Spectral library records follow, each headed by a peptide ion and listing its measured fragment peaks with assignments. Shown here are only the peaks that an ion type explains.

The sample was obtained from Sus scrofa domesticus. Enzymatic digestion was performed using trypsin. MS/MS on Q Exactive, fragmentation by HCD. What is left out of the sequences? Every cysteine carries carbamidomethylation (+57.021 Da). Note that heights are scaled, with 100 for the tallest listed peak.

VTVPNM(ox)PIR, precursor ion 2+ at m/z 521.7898
74.061	5	immonium T
86.097	52	immonium L/I
87.056	5	immonium N
112.087	4	immonium R-NH3
173.128	33	a2+
175.118	32	y1+
183.112	84	b2-H2O+
201.123	40	b2+
282.180	7	b3-H2O+
340.197	19	y6-CH4SO++
372.196	60	y6++
385.255	6	y3+
421.730	6	y7++
532.291	6	y4+
646.331	13	y5+
679.388	100	y6-CH4SO+
743.382	53	y6+
778.450	15	y7-CH4SO+
842.450	6	y7+
Estimated confidence: confident

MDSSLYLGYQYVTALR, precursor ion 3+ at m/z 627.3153
136.075	100	immonium Y
143.117	4	int. LG-CO
158.092	4	y1-NH3+
171.112	3	int. LG
173.128	7	int. SL-CO
175.118	20	y1+
183.112	3	int. SL-H2O
193.096	14	int. GY-CO
201.123	7	int. SL
219.079	3	a2+
221.091	6	int. GY
247.075	8	b2+
249.159	8	int. LY-CO
264.134	2	int. YQ-CO
270.144	7	int. SSL-H2O
271.175	6	y2-NH3+
277.155	6	int. LY
288.155	3	int. SSL
288.202	6	y2+
292.128	8	int. YQ
334.106	3	b3+
334.175	4	int. YLG
342.213	3	y3-NH3+
346.175	4	int. SLY-H2O
349.149	4	int. GYQ
359.238	10	y3+
364.187	4	int. SLY
403.130	3	b4-H2O+
416.736	5	y7-H2O++
443.258	3	y4-NH3+
451.216	2	int. SSLY
460.286	37	y4+
516.215	3	b5-H2O+
534.219	3	b5+
559.354	33	y5+
697.279	3	b6+
722.417	47	y6+
833.450	10	y7-NH3+
850.477	17	y7+
1013.538	4	y8+
1053.534	3	y9-NH3+
1070.558	13	y9+
1183.640	3	y10+
Estimated confidence: confident

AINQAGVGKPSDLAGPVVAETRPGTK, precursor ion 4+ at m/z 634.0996
185.128	41	b2+
226.118	15	int. AGP
228.134	21	int. AGV
254.148	19	int. GPV
299.170	13	b3+
300.119	14	int. PSD
314.146	15	int. NQA
387.197	32	int. ETR
402.234	16	y4+
413.202	11	int. PSDL
430.235	14	y8++
479.770	14	y9++
484.239	13	int. PSDLA
577.830	19	y11++
606.339	15	y12++
659.386	23	y6+
788.426	42	y7+
847.956	28	y17++
859.460	100	y8+
958.530	76	y9+
1057.600	20	y10+
1154.652	24	y11+
1211.668	27	y12+
1282.703	12	y13+
Estimated confidence: confident

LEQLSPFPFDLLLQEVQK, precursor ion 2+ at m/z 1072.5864
173.128	13	int. LS-CO
183.112	9	int. LS-H2O
201.123	29	int. LS
214.155	18	int. QL-CO
215.137	20	a2+
217.133	33	int. PF-CO
227.174	10	int. LL
240.096	35	int. EQ-H2O
242.149	47	int. QL
243.132	55	b2+
245.129	13	int. PF
258.108	32	int. EQ
275.169	10	y2+
332.158	10	int. SPF
353.181	15	b3-H2O+
360.154	40	int. PFD
371.191	100	b3+
374.239	10	y3+
458.224	16	int. EQLS
473.240	14	int. PFDL
484.272	18	b4+
503.278	12	y4+
604.270	14	int. PFPFD
614.315	12	y5-NH3+
631.344	15	y5+
665.368	10	y11++
744.421	29	y6+
797.427	78	b7-H2O+
857.502	10	y7+
970.599	14	y8+
1329.733	71	y11+
1573.840	70	y13+
1660.861	11	y14+
Estimated confidence: confident